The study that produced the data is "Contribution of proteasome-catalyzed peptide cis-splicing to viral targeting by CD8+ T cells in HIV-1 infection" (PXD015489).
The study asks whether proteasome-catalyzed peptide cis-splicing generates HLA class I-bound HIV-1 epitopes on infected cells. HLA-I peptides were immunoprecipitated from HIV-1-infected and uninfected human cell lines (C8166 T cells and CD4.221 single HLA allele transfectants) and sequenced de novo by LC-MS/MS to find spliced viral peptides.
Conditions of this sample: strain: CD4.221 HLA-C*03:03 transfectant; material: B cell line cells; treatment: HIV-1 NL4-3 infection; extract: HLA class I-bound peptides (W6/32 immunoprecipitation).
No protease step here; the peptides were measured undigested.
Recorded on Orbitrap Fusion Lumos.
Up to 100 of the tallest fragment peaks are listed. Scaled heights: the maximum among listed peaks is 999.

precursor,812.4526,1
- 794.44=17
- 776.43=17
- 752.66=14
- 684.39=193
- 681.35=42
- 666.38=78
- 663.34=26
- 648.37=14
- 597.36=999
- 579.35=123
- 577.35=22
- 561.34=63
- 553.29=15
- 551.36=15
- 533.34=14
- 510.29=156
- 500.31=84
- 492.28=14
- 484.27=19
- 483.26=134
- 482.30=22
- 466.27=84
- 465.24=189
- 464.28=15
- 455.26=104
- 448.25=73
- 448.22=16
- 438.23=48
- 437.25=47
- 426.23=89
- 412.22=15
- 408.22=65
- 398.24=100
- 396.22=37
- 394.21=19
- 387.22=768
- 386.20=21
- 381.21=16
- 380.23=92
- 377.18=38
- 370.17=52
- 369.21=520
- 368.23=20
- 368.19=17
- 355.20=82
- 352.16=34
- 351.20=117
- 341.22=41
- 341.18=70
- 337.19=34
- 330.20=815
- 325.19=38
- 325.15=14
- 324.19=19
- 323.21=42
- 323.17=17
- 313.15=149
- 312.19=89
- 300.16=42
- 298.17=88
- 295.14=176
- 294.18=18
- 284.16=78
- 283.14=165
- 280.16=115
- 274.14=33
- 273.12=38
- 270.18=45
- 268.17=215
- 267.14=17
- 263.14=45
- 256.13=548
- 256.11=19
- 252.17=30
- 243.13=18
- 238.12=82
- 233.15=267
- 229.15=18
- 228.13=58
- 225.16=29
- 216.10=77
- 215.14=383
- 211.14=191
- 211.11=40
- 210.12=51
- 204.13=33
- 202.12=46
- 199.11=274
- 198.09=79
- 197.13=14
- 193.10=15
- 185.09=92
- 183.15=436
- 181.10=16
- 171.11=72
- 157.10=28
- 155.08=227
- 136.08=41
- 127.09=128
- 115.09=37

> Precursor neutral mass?
The calculation (m/z − 1.00728) × 1 returns 811.445 Da.

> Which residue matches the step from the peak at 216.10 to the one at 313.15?
Gap: 97.05 | Match: proline (P) | Residue mass: 97.05

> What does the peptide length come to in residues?
9 residues long.

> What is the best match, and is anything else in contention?
GASPIGPTL
P(correct): 0.99

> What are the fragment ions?
597.36: y6; 330.20: y3; 387.22: y4; 256.13: int. ASP; 369.21: y4-H2O; 183.15: int. PI-CO; 215.14: y2-H2O; 199.11: int. PT; 233.15: y2; 155.08: int. GP; 268.17: int. PIG; 684.39: y7; 211.14: int. PI; 465.24: b6-H2O; 295.14: b4-H2O; 313.15: b4; 483.26: b6; 127.09: int. GP-CO; 579.35: y6-H2O; 280.16: int. SPI-H2O; 455.26: a6; 398.24: a5; 185.09: int. SP; 312.19: y3-H2O; 426.23: b5; 298.17: int. SPI; 500.31: y5; 466.27: int. PIGPT; 238.12: int. ASP-H2O; 355.20: int. SPIG; 666.38: y7-H2O; 216.10: b3; 171.11: int. IG; 408.22: b5-H2O; 681.35: b8; 157.10: int. SP-CO; 663.34: b8-H2O; 482.30: y5-H2O; 794.44: p-H2O; 181.10: int. PT-H2O

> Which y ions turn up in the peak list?
y2, y3, y4, y5, y6 and y7.

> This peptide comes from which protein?
ATP-binding cassette sub-family D member 2 (ABCD2, Q9UBJ2), residues 250 to 258.

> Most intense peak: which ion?
At m/z 597.36 the ion is y6, which denotes the last 6 residues (PIGPTL), charge 1+.

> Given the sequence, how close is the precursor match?
Calculated m/z 812.4512 implies an error of +1.7 ppm.